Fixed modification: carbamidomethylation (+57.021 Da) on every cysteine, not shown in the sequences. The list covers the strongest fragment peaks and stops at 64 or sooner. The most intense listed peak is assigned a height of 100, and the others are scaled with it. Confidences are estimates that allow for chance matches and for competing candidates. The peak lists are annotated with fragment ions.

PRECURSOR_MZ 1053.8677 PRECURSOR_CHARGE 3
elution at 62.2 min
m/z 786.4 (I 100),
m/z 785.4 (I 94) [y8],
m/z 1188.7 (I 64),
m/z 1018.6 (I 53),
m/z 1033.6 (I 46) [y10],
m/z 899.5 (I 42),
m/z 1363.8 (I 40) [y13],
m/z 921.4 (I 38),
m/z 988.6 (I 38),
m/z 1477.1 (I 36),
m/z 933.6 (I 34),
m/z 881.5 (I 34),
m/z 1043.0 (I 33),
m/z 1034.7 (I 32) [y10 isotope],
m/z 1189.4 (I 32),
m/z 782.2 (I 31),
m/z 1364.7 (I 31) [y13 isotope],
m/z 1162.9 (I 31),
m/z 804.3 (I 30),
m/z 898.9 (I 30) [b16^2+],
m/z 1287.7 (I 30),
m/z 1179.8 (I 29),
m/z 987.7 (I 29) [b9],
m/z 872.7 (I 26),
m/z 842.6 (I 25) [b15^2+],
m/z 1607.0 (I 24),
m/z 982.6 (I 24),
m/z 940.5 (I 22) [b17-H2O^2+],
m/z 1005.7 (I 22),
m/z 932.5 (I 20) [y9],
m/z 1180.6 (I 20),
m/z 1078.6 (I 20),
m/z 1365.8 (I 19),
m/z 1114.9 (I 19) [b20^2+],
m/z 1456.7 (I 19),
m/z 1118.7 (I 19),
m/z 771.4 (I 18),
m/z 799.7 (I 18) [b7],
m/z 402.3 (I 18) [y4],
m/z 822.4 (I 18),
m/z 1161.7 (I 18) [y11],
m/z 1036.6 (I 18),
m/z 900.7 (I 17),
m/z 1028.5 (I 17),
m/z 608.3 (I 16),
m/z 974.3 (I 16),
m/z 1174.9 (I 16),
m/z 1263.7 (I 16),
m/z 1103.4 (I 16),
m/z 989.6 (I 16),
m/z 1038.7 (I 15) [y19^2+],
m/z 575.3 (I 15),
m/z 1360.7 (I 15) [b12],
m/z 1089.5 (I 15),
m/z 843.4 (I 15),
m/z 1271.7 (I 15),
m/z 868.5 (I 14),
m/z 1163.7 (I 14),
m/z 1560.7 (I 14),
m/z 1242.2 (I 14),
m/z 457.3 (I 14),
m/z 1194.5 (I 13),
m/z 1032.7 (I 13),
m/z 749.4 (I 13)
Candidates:
1. DTLRLEAGMPLYGHELTTQTFPSQAGLGR (strong)
Modified residues: none; Elemental formula: C138H219N39O44S; Calculated monoisotopic mass: 3158.5819 Da; Error: -0.2 ppm; Bonds covered: 11 of 28; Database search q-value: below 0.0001; Organism: Cutibacterium granulosum; Measured neutral mass: 3158.581 Da; Stretches of unproven order: D1-A7, G8-M9, L11-Y12, G13-E15, P22-A25, G26-R29

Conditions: Species sampled: Cutibacterium granulosum DSM 20700. Digestion enzyme: trypsin. Recorded with CID fragmentation (instrument: Orbitrap Fusion Lumos). Fragment masses are of low resolution, good to about 0.5 m/z.